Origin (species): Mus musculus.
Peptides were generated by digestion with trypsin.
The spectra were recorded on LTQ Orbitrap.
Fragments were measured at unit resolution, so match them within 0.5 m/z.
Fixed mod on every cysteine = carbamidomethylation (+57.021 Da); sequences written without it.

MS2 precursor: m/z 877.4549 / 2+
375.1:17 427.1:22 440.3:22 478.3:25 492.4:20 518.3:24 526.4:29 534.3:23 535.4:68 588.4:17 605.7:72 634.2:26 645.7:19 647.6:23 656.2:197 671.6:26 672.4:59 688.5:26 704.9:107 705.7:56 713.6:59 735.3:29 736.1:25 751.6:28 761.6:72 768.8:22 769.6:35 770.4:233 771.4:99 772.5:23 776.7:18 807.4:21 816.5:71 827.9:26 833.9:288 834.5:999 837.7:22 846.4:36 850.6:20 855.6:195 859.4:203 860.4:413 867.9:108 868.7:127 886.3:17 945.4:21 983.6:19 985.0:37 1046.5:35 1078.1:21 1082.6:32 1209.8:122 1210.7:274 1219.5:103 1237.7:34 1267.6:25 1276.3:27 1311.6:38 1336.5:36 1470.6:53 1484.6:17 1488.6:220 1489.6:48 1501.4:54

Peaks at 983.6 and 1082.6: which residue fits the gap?
The gap comes to 99.0. The residue that fits is valine (V), residue mass 99.1.

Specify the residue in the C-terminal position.
It is lysine (K).

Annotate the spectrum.
478.3 = y4, 535.4 = y5 +G, 672.4 = y6 +H, 1210.7 = y11, 1311.6 = y12 +T, 656.2 = y12++, 770.4 = y14++ +ID, 827.9 = y15++ +D, 983.6 = b9, 1082.6 = b10 +V, 1219.5 = b11 +H, 1488.6 = b14 +GPD, 518.3 = y5-NH3, 704.9 = y13-H2O++, 526.4 = b5-H2O, 850.6 = b8-H2O, 1470.6 = b14-H2O, 868.7 = prec-H2O++, 1489.6 = b14 isotope

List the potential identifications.
VDIDTPQVDVHGPDLK[Label:13C(6)]
Confidence in the match: high
Alternative assignments: nothing close

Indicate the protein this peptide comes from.
AHNAK nucleoprotein (Ahnak, E9Q616), residues 732 to 747.

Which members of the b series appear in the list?
b9, b10, b11 and b14.

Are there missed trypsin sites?
The peptide contains none.

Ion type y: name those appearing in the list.
y4, y5, y6, y11, y12, y14 and y15.